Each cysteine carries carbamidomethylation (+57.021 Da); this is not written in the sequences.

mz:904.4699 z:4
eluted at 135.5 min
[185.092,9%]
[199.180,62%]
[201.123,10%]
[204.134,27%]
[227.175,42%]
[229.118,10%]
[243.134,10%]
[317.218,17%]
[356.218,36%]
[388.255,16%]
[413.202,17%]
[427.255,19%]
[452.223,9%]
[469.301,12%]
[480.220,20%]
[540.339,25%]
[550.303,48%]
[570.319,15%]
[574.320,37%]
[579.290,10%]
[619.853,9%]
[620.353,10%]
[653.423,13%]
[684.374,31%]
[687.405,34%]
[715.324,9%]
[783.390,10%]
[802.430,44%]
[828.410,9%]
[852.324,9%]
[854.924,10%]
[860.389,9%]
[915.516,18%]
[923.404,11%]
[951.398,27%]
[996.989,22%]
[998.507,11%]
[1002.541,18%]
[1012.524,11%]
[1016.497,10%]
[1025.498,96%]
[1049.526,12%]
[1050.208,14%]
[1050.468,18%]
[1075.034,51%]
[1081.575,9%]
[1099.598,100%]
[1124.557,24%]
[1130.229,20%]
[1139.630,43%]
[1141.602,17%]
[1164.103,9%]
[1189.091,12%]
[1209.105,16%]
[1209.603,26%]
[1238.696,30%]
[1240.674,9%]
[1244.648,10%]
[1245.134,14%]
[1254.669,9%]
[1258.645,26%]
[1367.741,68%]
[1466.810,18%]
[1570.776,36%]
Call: IIELALQDKDVEVVGGVEHPDCVPSIDLGEALGK - 99%
Mass error: -1.2 ppm
Bond coverage: 22 of 33
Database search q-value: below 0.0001
Protein match: 4-hydroxy-tetrahydrodipicolinate reductase (dapB, O67061)
Position in protein: 18-51
Species: Aquifex aeolicus
Order taken from the database: Q7-D10, G16-H19, P20-C22, G29-E30, G33-K34
Fragment ions:
185.09 → int PS
199.18 → a2
201.12 → int SI
204.13 → y2
227.18 → b2
229.12 → int VE
243.13 → int IE
317.22 → y3
356.22 → b3
388.26 → y4
413.20 → int PSID
427.26 → int IELA
469.30 → b4
540.34 → b5
550.30 → y11++
570.32 → b10++
574.32 → y6
619.85 → b11++
620.35 → b11++ M+1
653.42 → b6
684.37 → b12++
687.41 → y7
802.43 → y8
915.52 → y9
996.99 → y19++
1002.54 → y10
1016.50 → y20-H2O++
1025.50 → y20++
1049.53 → y30+++
1075.03 → y21++
1099.60 → y11
1124.56 → y22++
1130.23 → y32+++
1139.63 → b10
1189.09 → y23++
1209.11 → b22++
1209.60 → b22++ M+1
1238.70 → b11
1258.65 → b23++
1367.74 → b12
1466.81 → b13
1570.78 → y15

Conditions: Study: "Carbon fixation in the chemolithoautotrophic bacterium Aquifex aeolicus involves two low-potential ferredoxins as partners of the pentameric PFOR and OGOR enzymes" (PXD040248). organism=Aquifex aeolicus. Conditions of this sample: strain: VF5; material: cells; medium: SME mineral medium with thiosulfate under H2/CO2; time: late exponential phase; extract: total protein extract (5% SDS), S-Trap digestion. enzyme=trypsin. How were the spectra acquired? On Q Exactive, using HCD.